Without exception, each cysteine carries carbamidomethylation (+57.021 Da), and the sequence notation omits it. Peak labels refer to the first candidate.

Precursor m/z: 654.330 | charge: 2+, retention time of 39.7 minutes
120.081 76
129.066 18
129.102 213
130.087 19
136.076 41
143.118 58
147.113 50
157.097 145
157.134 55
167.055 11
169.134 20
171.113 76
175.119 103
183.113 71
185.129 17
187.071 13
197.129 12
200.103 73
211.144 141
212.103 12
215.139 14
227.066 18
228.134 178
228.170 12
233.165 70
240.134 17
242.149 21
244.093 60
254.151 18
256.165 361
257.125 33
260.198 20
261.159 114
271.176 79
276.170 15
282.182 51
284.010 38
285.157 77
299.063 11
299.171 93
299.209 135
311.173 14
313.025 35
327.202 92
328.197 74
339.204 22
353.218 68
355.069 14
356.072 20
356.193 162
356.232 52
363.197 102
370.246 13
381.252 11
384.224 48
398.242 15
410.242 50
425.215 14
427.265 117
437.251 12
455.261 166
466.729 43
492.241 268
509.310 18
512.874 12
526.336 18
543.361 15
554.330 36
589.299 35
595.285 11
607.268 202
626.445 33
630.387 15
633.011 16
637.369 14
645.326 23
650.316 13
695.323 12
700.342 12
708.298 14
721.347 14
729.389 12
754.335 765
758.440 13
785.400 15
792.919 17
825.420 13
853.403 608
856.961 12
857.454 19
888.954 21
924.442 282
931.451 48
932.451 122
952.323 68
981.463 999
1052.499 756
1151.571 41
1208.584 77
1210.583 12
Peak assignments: 120.081 imm. F, 129.066 internal AG, 129.102 a2, 143.118 internal VA-CO, 157.097 b2, 171.113 internal VA, 175.119 y1, 200.103 internal AGA, 228.134 internal GVA, 228.170 a3, 256.165 b3, 276.170 y2, 285.157 internal GVAG, 299.171 internal VAGA, 299.209 a4, 327.202 b4, 356.232 a5, 363.197 y3, 384.224 b5, 427.265 a6, 437.251 b6-H2O, 455.261 b6, 492.241 y4, 526.336 a7, 554.330 b7, 607.268 y5, 645.326 precursor-H2O²⁺, 754.335 y6, 853.403 y7, 924.442 y8, 981.463 y9, 1052.499 y10, 1151.571 y11, 1208.584 y12
Possible identities:
- VGVAGAVFDESTR (99%)
PTMs: none
Chemical formula: C56H90N16O20
Theoretical neutral mass: 1306.6517 Da
Taxon: Homo sapiens
Order not fixed by the main ion series: none

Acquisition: This sample is of Homo sapiens origin. Dissociation method: HCD.